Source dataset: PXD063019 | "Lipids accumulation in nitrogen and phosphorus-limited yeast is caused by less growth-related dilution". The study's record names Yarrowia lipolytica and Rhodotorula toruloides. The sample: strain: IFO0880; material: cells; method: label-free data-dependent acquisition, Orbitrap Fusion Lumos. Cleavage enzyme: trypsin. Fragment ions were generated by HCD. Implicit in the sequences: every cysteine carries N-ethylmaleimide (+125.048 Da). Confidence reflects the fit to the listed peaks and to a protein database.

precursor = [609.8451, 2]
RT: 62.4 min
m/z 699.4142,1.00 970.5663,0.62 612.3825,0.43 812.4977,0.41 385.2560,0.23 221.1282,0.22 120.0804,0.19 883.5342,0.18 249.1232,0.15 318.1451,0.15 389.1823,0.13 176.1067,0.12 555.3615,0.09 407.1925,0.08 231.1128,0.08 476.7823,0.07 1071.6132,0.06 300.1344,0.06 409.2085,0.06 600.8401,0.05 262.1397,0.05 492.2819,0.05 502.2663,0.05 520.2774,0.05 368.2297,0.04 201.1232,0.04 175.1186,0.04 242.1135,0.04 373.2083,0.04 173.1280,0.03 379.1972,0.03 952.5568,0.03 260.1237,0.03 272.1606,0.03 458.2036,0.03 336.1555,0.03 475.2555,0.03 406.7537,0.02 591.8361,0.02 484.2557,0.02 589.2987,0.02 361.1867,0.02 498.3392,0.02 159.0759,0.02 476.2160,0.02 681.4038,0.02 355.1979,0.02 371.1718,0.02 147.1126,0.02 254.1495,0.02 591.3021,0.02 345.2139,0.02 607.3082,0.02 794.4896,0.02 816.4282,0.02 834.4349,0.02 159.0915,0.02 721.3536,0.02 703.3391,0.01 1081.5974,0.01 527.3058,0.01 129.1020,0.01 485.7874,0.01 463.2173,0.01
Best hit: FTSALSGGIPLR, near certain, 99%
Mods: none
Molecular formula: C55H91N15O16
Monoisotopic mass: 1217.6768 Da
Matched intensity: 89%
Cleavages seen: 10 of 11
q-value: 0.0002
Neutral mass: 1217.676 Da
Peak assignments:
ion	m/z
y1	175.1186
y3	385.2560
y4	498.3392
y5	555.3615
y6	612.3825
y7	699.4142
y8	812.4977
y8 2+	406.7537
y9	883.5342
y10	970.5663
y10 2+	485.7874
y11	1071.6132
b2	249.1232
b3	336.1555
b4	407.1925
b5	520.2774
b6	607.3082
b8	721.3536
b9	834.4349
y3-NH3	368.2297
y7-H2O	681.4038
y8-H2O	794.4896
y10-H2O	952.5568
y10-H2O 2+	476.7823
y11-H2O 2+	527.3058
b2-H2O	231.1128
b3-H2O	318.1451
b4-H2O	389.1823
b5-H2O	502.2663
b6-H2O	589.2987
b8-H2O	703.3391
b9-H2O	816.4282
a2	221.1282
a4	379.1972
a5	492.2819
parent-H2O 2+	600.8401
int SA	159.0759
int LS-CO	173.1280
int LS	201.1232
int TSA-H2O	242.1135
int SAL-H2O	254.1495
int TSA	260.1237
int SAL	272.1606
int TSAL	373.2083
imm(F)	120.0804